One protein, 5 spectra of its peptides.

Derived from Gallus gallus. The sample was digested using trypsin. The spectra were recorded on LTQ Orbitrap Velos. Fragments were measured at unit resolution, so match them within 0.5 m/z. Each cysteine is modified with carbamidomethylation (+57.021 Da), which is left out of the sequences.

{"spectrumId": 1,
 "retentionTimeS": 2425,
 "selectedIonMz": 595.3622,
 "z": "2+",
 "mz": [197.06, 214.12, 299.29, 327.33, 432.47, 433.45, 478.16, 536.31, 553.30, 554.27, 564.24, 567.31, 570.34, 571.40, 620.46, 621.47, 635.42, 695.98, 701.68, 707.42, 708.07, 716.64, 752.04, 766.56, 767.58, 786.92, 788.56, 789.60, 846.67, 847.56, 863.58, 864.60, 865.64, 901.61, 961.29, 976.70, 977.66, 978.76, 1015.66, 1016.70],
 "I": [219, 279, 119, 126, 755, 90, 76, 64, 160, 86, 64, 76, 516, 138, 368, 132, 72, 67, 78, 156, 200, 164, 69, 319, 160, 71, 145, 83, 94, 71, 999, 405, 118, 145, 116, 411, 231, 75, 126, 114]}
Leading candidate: GRLPPVPALNR [0.99]
Peaks accounted for: 197.06 = b2-NH3; 214.12 = b2; 299.29 = a3; 327.33 = b3; 432.47 = y8++; 553.30 = y5-NH3; 570.34 = y5; 571.40 = y5 13C; 620.46 = b6; 621.47 = b6 13C; 766.56 = y7; 767.58 = y7 13C; 788.56 = b8; 789.60 = b8 13C; 863.58 = y8; 864.60 = y8 13C; 901.61 = b9; 976.70 = y9; 977.66 = y9 13C; 1015.66 = b10

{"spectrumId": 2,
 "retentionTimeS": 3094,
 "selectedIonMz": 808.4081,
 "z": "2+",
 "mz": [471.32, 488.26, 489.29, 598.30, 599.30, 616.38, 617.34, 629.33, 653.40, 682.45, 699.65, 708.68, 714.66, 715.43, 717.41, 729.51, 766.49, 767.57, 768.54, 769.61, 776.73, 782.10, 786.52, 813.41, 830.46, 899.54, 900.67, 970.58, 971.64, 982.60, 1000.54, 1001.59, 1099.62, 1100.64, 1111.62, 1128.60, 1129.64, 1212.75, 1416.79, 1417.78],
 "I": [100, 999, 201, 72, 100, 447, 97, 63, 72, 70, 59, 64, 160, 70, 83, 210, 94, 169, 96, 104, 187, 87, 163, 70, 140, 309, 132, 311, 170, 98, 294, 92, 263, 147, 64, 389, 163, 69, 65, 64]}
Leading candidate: AQGM[+15.9949]LEALGLQPSER [0.99]
Peaks accounted for: 471.32 = y4-NH3; 488.26 = y4; 598.30 = y5-H2O; 599.30 = y5-NH3; 616.38 = y5; 617.34 = y5 13C; 629.33 = b6-NH3; 717.41 = b7; 729.51 = y6; 786.52 = y7; 813.41 = b8-NH3; 830.46 = b8; 899.54 = y8; 900.67 = y8 13C; 970.58 = y9; 971.64 = y9 13C; 982.60 = b10-H2O; 1000.54 = b10; 1001.59 = b10 13C; 1099.62 = y10; 1100.64 = y10 13C; 1111.62 = b11-NH3; 1128.60 = b11; 1129.64 = b11 13C; 1212.75 = y11; 1416.79 = y13; 1417.78 = y13 13C

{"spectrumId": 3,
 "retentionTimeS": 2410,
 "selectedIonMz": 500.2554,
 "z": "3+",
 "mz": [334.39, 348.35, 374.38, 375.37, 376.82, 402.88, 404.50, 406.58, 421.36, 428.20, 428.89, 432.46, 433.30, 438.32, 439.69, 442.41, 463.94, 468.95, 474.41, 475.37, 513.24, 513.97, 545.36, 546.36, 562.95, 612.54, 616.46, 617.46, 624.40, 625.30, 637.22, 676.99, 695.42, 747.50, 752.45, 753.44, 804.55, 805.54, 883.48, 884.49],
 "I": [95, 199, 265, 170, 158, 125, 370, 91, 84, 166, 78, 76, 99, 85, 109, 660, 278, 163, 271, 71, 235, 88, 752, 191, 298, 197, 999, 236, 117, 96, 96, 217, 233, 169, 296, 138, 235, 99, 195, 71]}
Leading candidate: AAHLCAAGMAAVVEK [0.99]
Peaks accounted for: 348.35 = b7++; 374.38 = y7++; 376.82 = b8++; 402.88 = y8++; 433.30 = b9-H2O++; 438.32 = y9++; 442.41 = b9++; 468.95 = b10-H2O++; 474.41 = y4; 475.37 = y4 13C; 513.24 = b11++; 545.36 = y5; 546.36 = y5 13C; 562.95 = b12++; 612.54 = b13++; 616.46 = y6; 617.46 = y6 13C; 624.40 = b6; 676.99 = b14++; 695.42 = b7; 747.50 = y7; 752.45 = b8; 753.44 = b8 13C; 804.55 = y8; 805.54 = y8 13C; 883.48 = b9; 884.49 = b9 13C

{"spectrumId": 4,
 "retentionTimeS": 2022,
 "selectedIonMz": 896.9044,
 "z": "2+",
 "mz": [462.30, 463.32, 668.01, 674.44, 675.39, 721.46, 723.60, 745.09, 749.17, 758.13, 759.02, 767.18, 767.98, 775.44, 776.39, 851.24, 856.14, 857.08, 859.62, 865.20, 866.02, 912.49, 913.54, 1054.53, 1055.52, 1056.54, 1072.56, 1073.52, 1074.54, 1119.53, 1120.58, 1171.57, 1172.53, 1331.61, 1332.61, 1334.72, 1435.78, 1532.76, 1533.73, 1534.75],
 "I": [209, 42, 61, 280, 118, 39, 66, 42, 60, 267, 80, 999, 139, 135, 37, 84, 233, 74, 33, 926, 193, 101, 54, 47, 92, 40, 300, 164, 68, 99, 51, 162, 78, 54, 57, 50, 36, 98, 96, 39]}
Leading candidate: M[+15.9949]LPTYVCHTPDGTER [0.99]
Peaks accounted for: 462.30 = y4; 463.32 = y4 13C; 668.01 = y11++; 674.44 = y6; 675.39 = y6 13C; 721.46 = b6; 758.13 = y13-H2O++; 767.18 = y13++; 775.44 = y7; 776.39 = y7 13C; 912.49 = y8; 913.54 = y8 13C; 1054.53 = y9-H2O; 1055.52 = y9-NH3; 1056.54 = y9-NH3 13C; 1072.56 = y9; 1073.52 = y9 13C; 1119.53 = b9; 1120.58 = b9 13C; 1171.57 = y10; 1172.53 = y10 13C; 1331.61 = b11; 1334.72 = y11; 1435.78 = y12; 1532.76 = y13; 1533.73 = y13 13C

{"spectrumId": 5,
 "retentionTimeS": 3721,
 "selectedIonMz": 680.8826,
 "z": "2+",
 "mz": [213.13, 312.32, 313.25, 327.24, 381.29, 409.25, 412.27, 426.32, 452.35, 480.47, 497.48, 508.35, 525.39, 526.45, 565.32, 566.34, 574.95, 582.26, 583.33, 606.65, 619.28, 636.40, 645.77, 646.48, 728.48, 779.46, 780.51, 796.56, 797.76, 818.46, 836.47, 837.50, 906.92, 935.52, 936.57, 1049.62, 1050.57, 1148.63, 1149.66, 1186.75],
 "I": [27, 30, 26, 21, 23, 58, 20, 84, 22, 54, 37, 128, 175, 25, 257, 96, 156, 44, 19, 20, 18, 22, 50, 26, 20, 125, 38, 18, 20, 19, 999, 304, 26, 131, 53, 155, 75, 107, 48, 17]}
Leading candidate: LVVNVGVDGGLYR [0.99]
Peaks accounted for: 213.13 = b2; 312.32 = b3; 381.29 = y7-H2O++; 409.25 = b4-NH3; 426.32 = b4; 497.48 = a5; 508.35 = y4 or b5-NH3; 525.39 = b5; 526.45 = b5 13C; 565.32 = y5; 566.34 = y5 13C; 574.95 = y11++; 582.26 = b6; 583.33 = b6 13C; 779.46 = y7; 780.51 = y7 13C; 796.56 = b8; 818.46 = y8-H2O; 836.47 = y8; 837.50 = y8 13C; 935.52 = y9; 936.57 = y9 13C; 1049.62 = y10; 1050.57 = y10 13C; 1148.63 = y11; 1149.66 = y11 13C; 1186.75 = b12

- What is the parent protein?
  hexokinase (HK3, A0A8V0Y5M6).

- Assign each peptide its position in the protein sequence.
  GRLPPVPALNR (130-140), AQGMLEALGLQPSER (489-503), LVVNVGVDGGLYR (543-555), MLPTYVCHTPDGTER (648-662), AAHLCAAGMAAVVEK (964-978).

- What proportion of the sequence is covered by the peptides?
  Coverage: 69 of 1052 residues, 7%.